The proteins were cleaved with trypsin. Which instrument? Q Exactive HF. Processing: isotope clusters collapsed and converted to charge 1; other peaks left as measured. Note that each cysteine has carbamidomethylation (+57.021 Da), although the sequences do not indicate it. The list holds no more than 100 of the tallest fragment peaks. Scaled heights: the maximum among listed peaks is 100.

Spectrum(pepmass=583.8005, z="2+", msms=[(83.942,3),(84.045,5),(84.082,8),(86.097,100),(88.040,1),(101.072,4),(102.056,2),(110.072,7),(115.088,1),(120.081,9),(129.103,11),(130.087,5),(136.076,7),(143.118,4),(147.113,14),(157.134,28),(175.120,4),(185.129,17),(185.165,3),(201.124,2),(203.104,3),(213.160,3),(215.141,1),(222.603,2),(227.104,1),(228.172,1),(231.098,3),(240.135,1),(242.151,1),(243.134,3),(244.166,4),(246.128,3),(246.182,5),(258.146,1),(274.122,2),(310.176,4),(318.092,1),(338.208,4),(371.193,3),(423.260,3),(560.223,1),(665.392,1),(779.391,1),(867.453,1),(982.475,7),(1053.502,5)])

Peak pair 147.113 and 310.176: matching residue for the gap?
Gap 163.063: tyrosine (Y), residue mass 163.063.

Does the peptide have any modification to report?
Nope.

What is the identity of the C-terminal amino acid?
Lysine, K.

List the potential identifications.
1. IADSDLEIYK 99%

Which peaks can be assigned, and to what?
m/z 147.113: y1 +K
m/z 310.176: y2 +Y
m/z 423.260: y3 +I
m/z 665.392: y5 +LE
m/z 867.453: y7 +SD
m/z 982.475: y8 +D
m/z 1053.502: y9 +A
m/z 185.129: b2 +IA
m/z 129.103: y1-H2O
m/z 130.087: y1-NH3
m/z 157.134: a2
m/z 215.141: internal LE-CO
m/z 243.134: internal LE
m/z 318.092: internal DSD
m/z 84.045: immonium E-H2O
m/z 84.082: immonium K-NH3
m/z 86.097: immonium L/I
m/z 88.040: immonium D
m/z 102.056: immonium E
m/z 136.076: immonium Y

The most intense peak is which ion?
m/z 86.097 represents immonium L/I, namely the immonium ion of leucine or isoleucine.